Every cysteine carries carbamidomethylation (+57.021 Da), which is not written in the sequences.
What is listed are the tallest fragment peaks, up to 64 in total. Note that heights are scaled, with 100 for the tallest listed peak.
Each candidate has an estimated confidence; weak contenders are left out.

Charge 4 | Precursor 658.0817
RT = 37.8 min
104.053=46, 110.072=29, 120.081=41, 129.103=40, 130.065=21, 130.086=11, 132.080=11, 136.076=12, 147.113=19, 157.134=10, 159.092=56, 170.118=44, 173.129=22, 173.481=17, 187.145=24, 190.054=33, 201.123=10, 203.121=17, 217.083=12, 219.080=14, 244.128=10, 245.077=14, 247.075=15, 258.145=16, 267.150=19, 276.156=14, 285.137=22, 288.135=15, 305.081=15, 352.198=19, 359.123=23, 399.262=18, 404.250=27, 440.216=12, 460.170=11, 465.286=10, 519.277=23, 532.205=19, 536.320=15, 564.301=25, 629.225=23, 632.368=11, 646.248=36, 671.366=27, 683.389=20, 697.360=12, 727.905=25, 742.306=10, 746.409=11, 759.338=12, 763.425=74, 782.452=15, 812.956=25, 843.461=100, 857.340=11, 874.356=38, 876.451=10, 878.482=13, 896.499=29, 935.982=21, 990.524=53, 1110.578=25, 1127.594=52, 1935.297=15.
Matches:
#1 WTDENIDMVALK[hydroxyisobutyryl]HFPNIDKEK (confidence 90%)
Mods: hydroxyisobutyrylation on K12
Formula: C118H181N29O37S
Calculated mass: 2628.2894 Da
Mass error: +3.2 ppm
Protein's organism: Mus musculus
Residues the ladder does not order: W1-T2, D3-E4
Peak identities: [(104.05, "imm M"), (110.07, "imm H"), (120.08, "imm F"), (129.10, "y1-H2O"), (130.09, "y1-NH3"), (147.11, "y1"), (159.09, "imm W"), (217.08, "int TD"), (219.08, "int DM-CO"), (244.13, "int DK"), (245.08, "int DE"), (247.08, "int DM"), (258.15, "y2-H2O"), (276.16, "y2"), (285.14, "int HF"), (288.14, "b2"), (352.20, "int K[hydroxyisobutyryl]H"), (359.12, "int DEN"), (399.26, "int ALK[hydroxyisobutyryl]"), (404.25, "y3"), (440.22, "int PNID"), (460.17, "int TDEN"), (465.29, "int LK[hydroxyisobutyryl]H"), (519.28, "y4"), (532.21, "b4"), (536.32, "int ALK[hydroxyisobutyryl]H"), (564.30, "y9²⁺"), (629.23, "b5-NH3"), (632.37, "y5"), (646.25, "b5"), (671.37, "y10²⁺"), (727.91, "y11²⁺"), (742.31, "b6-NH3"), (746.41, "y6"), (759.34, "b6"), (763.43, "y12²⁺"), (812.96, "y13²⁺"), (843.46, "y7"), (857.34, "b7-NH3"), (874.36, "b7"), (878.48, "y14²⁺"), (935.98, "y15²⁺"), (990.52, "y8"), (1110.58, "y9-NH3"), (1127.59, "y9")]

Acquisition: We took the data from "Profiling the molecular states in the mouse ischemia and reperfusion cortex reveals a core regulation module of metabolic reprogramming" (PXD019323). Derived from Mus musculus. Cleaved with trypsin. Instrument: Q Exactive Plus, HCD.